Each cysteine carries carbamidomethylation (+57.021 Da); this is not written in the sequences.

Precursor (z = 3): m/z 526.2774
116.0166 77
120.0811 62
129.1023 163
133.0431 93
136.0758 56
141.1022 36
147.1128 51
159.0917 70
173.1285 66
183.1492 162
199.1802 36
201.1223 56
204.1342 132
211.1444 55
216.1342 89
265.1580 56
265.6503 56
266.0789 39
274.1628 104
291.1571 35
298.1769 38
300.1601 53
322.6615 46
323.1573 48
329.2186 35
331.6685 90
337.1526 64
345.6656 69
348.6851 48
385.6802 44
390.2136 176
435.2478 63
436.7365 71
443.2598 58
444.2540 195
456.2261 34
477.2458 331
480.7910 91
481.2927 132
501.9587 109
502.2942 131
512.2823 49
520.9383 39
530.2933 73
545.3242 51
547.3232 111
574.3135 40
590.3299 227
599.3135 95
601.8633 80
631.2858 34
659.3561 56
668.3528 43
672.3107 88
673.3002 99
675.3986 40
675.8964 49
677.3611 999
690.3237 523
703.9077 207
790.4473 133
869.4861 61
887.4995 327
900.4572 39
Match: SKINSCPLSLSWGK [near certain]
Mods: only the fixed ones
Formula: C69H113N19O21S
Calculated mass: 1575.8079 Da
Error: +1.6 ppm
Explained intensity: 71%
Labelled peaks:
116.0166 77 ?
120.0811 62 ?
129.1023 163 y1-H2O
133.0431 93 immonium C(cam)
136.0758 56 ?
141.1022 36 ?
147.1128 51 y1
159.0917 70 immonium W
173.1285 66 internal LS-CO
183.1492 162 internal PL-CO
199.1802 36 ?
201.1223 56 internal LS
204.1342 132 y2
211.1444 55 internal PL
216.1342 89 b2
265.1580 56 ?
265.6503 56 b5(2+)
266.0789 39 ?
274.1628 104 ?
291.1571 35 ?
298.1769 38 internal PLS
300.1601 53 ?
322.6615 46 ?
323.1573 48 ?
329.2186 35 b3
331.6685 90 ?
337.1526 64 b6-NH3(2+)
345.6656 69 b6(2+)
348.6851 48 ?
385.6802 44 b7-NH3(2+)
390.2136 176 y3
435.2478 63 y8-H2O(2+)
436.7365 71 ?
443.2598 58 b4
444.2540 195 y8(2+)
456.2261 34 ?
477.2458 331 y4
480.7910 91 ?
481.2927 132 ?
501.9587 109 ?
502.2942 131 a5
512.2823 49 b5-H2O
520.9383 39 ?
530.2933 73 b5
545.3242 51 ?
547.3232 111 ?
574.3135 40 ?
590.3299 227 y5
599.3135 95 ?
601.8633 80 ?
631.2858 34 ?
659.3561 56 y6-H2O
668.3528 43 ?
672.3107 88 b6-H2O
673.3002 99 b6-NH3
675.3986 40 ?
675.8964 49 ?
677.3611 999 y6
690.3237 523 b6
703.9077 207 ?
790.4473 133 y7
869.4861 61 y8-H2O
887.4995 327 y8
900.4572 39 b8

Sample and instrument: The sample: run type: standard; material: synthetic tryptic peptide pool. Fragment spectra were generated by HCD and measured on Orbitrap Fusion ETD. The sample consists of synthetic peptides.